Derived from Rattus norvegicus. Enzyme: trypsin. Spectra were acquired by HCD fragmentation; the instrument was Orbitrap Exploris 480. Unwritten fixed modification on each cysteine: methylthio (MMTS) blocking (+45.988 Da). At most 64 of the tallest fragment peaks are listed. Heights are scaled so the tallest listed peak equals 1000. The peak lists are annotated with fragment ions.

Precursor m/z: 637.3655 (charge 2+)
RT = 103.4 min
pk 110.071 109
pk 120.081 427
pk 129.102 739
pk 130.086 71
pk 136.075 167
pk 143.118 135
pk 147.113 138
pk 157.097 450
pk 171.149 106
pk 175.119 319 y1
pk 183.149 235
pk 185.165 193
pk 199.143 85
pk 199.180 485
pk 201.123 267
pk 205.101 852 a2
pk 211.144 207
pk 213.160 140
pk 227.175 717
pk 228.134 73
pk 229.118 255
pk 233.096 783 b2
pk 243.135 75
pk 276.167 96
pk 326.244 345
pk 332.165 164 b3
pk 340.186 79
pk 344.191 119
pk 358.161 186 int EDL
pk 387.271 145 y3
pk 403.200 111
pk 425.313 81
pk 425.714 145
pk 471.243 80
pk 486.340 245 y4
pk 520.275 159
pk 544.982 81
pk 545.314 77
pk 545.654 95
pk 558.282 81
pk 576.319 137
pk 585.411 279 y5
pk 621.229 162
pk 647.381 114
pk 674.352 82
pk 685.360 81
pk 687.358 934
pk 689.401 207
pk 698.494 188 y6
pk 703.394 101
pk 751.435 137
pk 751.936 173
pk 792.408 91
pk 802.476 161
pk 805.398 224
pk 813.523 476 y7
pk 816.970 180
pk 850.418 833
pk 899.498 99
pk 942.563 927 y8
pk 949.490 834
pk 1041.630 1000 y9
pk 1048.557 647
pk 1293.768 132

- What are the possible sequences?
  * TMVEDLVVLVR	0.99
Likely also present: LLVVYPWTQR (2+), giving 227.18 = b2, 326.24 = b3, 425.31 = b4, 687.36 = y5, 850.42 = y6, 949.49 = y7, 1048.56 = y8